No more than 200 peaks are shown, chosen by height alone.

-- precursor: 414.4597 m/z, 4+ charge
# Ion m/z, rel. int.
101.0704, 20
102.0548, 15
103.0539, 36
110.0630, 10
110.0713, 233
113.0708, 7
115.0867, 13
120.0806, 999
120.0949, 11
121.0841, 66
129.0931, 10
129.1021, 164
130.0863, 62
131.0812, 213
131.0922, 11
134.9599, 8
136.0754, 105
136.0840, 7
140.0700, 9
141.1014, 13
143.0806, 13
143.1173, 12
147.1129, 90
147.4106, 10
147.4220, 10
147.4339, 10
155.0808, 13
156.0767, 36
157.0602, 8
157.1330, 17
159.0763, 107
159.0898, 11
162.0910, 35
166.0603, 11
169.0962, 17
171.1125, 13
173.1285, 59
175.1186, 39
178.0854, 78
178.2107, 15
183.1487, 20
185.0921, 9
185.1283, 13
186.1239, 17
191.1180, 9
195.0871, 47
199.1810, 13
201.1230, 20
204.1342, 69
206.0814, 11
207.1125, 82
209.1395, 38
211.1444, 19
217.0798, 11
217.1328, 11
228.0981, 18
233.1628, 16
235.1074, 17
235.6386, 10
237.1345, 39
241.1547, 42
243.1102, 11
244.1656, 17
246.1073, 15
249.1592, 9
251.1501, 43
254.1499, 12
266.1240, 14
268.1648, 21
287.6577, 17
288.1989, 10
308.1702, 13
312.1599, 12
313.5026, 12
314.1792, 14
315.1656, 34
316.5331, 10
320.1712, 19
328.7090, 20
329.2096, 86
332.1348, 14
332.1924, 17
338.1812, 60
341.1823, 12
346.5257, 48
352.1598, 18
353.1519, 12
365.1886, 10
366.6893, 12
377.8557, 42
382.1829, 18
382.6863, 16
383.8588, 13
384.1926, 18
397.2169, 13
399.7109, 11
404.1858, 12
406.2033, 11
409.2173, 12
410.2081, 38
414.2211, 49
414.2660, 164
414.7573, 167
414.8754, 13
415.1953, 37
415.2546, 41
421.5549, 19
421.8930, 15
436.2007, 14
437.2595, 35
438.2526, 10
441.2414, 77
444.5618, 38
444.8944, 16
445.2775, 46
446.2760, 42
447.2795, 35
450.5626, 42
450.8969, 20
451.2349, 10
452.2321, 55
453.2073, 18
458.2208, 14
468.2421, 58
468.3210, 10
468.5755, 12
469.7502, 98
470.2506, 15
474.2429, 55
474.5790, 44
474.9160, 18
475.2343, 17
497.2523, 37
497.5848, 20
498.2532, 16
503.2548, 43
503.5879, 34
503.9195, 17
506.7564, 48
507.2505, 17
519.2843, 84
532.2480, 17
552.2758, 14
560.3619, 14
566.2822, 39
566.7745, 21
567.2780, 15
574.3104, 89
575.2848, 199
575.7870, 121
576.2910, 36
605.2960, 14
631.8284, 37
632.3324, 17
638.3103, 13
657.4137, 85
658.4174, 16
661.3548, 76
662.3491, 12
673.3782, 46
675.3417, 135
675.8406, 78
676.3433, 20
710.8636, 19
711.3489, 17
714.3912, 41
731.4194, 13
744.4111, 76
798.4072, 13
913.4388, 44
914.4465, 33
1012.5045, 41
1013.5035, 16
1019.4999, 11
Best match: FSASLHVDHSELQGK (very high, 99%)
Chemical formula: C72H111N21O24
Monoisotopic mass: 1653.8111 Da
Share of listed intensity explained: 59%
Bond coverage: 13 of 14
Measured neutral mass: 1653.810 Da
Residues the ladder does not order: S10-E11
Fragment assignments: 147.1129 y1, 204.1342 y2, 332.1924 y3, 445.2775 y4, 661.3548 y6, 798.4072 y7, 399.7109 y7^2+, 913.4388 y8, 1012.5045 y9, 506.7564 y9^2+, 575.2848 y10^2+, 383.8588 y10^3+, 631.8284 y11^2+, 421.5549 y11^3+, 675.3417 y12^2+, 450.5626 y12^3+, 338.1812 y12^4+, 710.8636 y13^2+, 474.2429 y13^3+, 503.2548 y14^3+, 235.1074 b2, 404.1858 b11^3+, 129.1021 y1-18, 130.0863 y1-17, 186.1239 y2-18, 314.1792 y3-18, 315.1656 y3-17, 566.2822 y10-18^2+, 566.7745 y10-17^2+, 532.2480 b10-18^2+, 207.1125 a2, 410.2081 precursor-17^4+, 552.2758 precursor^3+, 131.0812 int. SA-28, 159.0763 int. SA, 173.1285 int. SL-28, 201.1230 int. SL, 209.1395 int. HV-28, 217.0798 int. SE, 228.0981 int. SAS-18, 237.1345 int. HV, 246.1073 int. SAS, 251.1501 int. LH, 352.1598 int. HVD, 409.2173 int. ASLH, 458.2208 int. SELQ, 101.0704 imm(Q), 102.0548 imm(E), 110.0713 imm(H), 120.0806 imm(F), 121.0841 imm(F) 13C, 131.0922 y1-17 13C, 384.1926 y10^3+ 13C, 421.8930 y11^3+ 13C, 450.8969 y12^3+ 13C, 451.2349 y12^3+ 13C2, 474.5790 y13^3+ 13C, 474.9160 y13^3+ 13C2, 503.5879 y14^3+ 13C, 503.9195 y14^3+ 13C2, 507.2505 y9^2+ 13C, 567.2780 y10-17^2+ 13C, 575.7870 y10^2+ 13C, 576.2910 y10^2+ 13C2, 632.3324 y11^2+ 13C, 662.3491 y6 13C, 675.8406 y12^2+ 13C, 676.3433 y12^2+ 13C2, 914.4465 y8 13C, 1013.5035 y9 13C

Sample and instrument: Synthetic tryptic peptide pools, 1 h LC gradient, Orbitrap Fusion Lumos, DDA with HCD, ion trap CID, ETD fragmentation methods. Conditions of this sample: run type: standard; material: synthetic tryptic peptide pool. Spectra were acquired by HCD fragmentation. No biological sample was used; the peptides were synthesised.